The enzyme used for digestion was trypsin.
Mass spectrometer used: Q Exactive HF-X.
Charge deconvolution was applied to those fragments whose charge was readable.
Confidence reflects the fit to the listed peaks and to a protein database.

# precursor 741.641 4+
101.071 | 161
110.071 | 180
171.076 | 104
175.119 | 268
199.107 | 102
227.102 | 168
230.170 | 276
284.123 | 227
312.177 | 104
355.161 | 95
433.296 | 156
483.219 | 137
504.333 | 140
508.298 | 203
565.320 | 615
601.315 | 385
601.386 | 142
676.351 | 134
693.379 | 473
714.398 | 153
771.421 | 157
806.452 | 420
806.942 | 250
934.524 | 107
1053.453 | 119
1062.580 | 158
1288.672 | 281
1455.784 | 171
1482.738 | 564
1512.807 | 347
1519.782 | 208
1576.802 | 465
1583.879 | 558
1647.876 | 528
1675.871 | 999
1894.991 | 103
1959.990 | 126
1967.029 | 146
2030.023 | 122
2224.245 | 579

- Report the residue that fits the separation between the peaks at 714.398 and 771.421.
  Measured gap 57.023 versus residue mass 57.021: a match to glycine (G).

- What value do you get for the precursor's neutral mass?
  In daltons, 2962.535, from (m/z − 1.00728) × 4.

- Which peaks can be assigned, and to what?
  imm(Q) (101.071), imm(H) (110.071), y1+ (175.119), internal PE-CO (199.107), internal PE (227.102), whole tag (230.170), internal PEG (284.123), y2+ (312.177), internal PEGA (355.161), internal PEGAQ (483.219), y4+ (508.298), y5+ (565.320), b4+ (601.315), y6-NH3+ (676.351), y6+ (693.379), b5+ (714.398), b6+ (771.421), y8+ (934.524), y10+ (1062.580), y12+ (1288.672), b10-CH4SO+ (1455.784), b11-CH4SO+ (1512.807), b10+ (1519.782), b11+ (1576.802), a12+ (1647.876), b12+ (1675.871), b15-CH4SO+ (1894.991), b16+ (2030.023)

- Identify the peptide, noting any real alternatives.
  (+229.16)-NAGEIGEM(+15.99)K(+229.16)DGVPEGAQLQGPVHR (confidence 0.99)